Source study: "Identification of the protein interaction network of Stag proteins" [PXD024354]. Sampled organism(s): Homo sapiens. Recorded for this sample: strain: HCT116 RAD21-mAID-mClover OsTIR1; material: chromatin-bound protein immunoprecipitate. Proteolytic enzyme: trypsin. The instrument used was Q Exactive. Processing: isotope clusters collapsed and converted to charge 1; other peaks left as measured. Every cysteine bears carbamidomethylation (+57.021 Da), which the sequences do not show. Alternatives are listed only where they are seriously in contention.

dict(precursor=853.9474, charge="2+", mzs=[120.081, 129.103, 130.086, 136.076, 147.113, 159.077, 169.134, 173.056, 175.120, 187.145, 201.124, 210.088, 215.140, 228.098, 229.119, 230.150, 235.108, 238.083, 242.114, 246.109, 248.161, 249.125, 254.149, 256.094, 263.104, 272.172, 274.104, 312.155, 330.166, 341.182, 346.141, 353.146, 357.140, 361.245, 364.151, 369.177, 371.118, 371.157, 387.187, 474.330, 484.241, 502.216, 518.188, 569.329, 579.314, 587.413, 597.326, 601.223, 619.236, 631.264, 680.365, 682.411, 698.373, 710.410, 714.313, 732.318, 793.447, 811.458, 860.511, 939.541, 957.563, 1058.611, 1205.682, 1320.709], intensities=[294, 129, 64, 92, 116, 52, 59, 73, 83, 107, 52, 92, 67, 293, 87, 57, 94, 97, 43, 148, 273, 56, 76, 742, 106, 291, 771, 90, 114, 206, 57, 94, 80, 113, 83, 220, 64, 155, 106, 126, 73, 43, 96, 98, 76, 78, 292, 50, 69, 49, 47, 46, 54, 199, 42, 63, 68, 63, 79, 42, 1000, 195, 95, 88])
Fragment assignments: y1 +K 147.113, y2 +T 248.161, y3 +I 361.245, y4 +L 474.330, y5 +L 587.413, y8 +GSE 860.511, y9 +P 957.563, y10 +T 1058.611, y11 +F 1205.682, y12 +D 1320.709, b2 +DG 173.056, b3 +T 274.104, b4 +I 387.187, b5 +D 502.216, y1-H2O 129.103, y1-NH3 130.086, y2-H2O 230.150, b3-H2O 256.094, b4-H2O 369.177, b7-H2O 732.318, a3 246.109, internal GT 159.077, internal TI-CO 187.145, internal ID-CO 201.124, internal TI 215.140, internal ID 229.119, internal DF-CO 235.108, internal PGS 242.114, internal FT 249.125, internal DF 263.104, internal TID-H2O 312.155, internal TID 330.166, internal DFT-H2O 346.141, internal DFT 364.151, internal PGSE 371.157, internal PGSEL 484.241, internal PGSELL 597.326, imm. F 120.081
Peptide matches:
* DGTIDFTPGSELLITK (99%)
Modified residues: none; Theoretical neutral mass: 1705.8774 Da; Precursor mass error: +1.6 ppm; Cleavages seen: 12 of 15; Protein: Unconventional myosin-Ic (MYO1C, O00159); Measured neutral mass: 1705.880 Da; Residues the ladder does not order: D1-G2, G9-E11